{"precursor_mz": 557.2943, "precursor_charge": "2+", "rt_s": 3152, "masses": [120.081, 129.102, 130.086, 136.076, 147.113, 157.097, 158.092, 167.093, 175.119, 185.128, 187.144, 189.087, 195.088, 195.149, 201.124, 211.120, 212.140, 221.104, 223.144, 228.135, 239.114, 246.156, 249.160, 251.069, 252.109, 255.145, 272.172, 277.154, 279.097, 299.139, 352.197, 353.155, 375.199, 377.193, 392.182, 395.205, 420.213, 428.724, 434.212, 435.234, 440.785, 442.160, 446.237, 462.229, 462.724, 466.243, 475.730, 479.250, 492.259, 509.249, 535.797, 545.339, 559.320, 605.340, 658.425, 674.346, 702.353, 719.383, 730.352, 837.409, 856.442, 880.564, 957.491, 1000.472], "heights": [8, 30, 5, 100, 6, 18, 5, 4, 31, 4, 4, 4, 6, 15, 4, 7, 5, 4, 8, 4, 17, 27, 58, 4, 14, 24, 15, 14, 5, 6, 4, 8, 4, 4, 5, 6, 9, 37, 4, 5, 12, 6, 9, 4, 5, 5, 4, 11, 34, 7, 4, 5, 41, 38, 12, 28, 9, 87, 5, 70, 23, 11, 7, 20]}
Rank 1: (+43.01)-LTHNLGYPR
Probability: 0.90
Elemental formula: C49H76N16O14 | Error: +1.2 ppm | Matched intensity: 56% | Bond coverage: 8 of 8 | Neutral mass: 1112.574 Da
Peak identities: 136.076 [imm. Y], 719.383 [y6], 605.340 [y5], 428.724 [y7++], 492.259 [y4], 175.119 [y1], 129.102 [a1], 255.145 [y2-NH3], 856.442 [y7], 157.097 [b1], 239.114 [internal TH], 272.172 [y2], 252.109 [internal HN], 479.250 [y8++], 702.353 [y6-NH3], 420.213 [y7-NH3++], 353.155 [internal THN], 957.491 [y8], 509.249 [b4], 211.120 [internal TH-CO], 395.205 [b3], 435.234 [y3], 158.092 [y1-NH3], 466.243 [internal THNL], 221.104 [internal TH-H2O], 377.193 [b3-H2O], 228.135 [internal NL]

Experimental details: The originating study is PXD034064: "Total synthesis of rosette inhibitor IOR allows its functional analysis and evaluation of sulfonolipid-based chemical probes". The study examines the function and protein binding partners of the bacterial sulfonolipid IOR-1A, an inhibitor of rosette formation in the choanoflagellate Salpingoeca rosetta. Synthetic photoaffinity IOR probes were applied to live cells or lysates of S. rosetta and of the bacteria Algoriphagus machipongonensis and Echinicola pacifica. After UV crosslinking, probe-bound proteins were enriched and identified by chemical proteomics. Protein digestion was performed with trypsin.